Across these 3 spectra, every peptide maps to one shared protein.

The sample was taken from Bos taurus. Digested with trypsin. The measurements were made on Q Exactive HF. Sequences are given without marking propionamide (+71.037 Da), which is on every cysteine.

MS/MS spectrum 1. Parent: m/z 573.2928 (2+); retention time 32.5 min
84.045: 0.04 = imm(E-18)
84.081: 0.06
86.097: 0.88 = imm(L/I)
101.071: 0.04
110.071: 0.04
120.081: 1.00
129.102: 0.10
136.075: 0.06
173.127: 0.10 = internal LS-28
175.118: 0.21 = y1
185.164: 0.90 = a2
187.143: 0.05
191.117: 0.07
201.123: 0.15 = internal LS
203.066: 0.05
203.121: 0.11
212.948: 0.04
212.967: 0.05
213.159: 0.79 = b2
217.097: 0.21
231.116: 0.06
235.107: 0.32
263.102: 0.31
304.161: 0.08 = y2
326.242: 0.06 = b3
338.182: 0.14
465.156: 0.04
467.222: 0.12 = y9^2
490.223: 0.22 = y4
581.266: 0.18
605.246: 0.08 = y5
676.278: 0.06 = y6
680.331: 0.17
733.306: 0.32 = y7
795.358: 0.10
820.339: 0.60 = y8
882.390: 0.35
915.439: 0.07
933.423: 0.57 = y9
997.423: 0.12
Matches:
#1 LVLSGADGEER (prob. 99%)

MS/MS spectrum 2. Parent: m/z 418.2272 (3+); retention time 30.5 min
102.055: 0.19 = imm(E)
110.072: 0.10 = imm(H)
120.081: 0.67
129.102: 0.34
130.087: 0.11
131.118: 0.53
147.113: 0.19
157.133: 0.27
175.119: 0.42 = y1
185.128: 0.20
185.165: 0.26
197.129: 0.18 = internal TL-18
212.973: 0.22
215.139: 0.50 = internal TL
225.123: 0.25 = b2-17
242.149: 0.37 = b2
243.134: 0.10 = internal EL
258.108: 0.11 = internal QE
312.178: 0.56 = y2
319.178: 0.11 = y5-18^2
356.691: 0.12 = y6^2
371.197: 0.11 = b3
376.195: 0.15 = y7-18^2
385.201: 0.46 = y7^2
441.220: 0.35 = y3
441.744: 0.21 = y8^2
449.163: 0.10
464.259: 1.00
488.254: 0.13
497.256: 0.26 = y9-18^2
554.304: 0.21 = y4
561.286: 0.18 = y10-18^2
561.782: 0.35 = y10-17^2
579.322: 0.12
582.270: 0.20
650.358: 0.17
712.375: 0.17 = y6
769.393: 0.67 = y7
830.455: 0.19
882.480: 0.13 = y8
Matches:
#1 LQELGGTLEHR (prob. 99%)

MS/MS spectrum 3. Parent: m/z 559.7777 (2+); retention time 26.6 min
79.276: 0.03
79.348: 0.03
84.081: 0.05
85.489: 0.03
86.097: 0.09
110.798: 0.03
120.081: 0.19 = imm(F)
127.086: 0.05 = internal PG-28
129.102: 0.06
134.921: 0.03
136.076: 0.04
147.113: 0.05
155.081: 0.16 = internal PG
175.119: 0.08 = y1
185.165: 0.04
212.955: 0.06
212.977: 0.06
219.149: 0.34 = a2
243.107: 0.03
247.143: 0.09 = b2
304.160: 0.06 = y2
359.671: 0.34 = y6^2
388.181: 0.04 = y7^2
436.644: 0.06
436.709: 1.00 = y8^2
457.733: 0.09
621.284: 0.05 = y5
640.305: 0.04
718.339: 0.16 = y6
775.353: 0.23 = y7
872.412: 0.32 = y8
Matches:
#1 FVPGPSTEER (prob. 99%)

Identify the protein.
Thiamine-triphosphatase (THTPA, Q8MKF1).

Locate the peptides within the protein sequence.
FVPGPSTEER (12-21), LQELGGTLEHR (22-32), LVLSGADGEER (130-140).

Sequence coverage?
15% of the protein: 32 of 219 residues.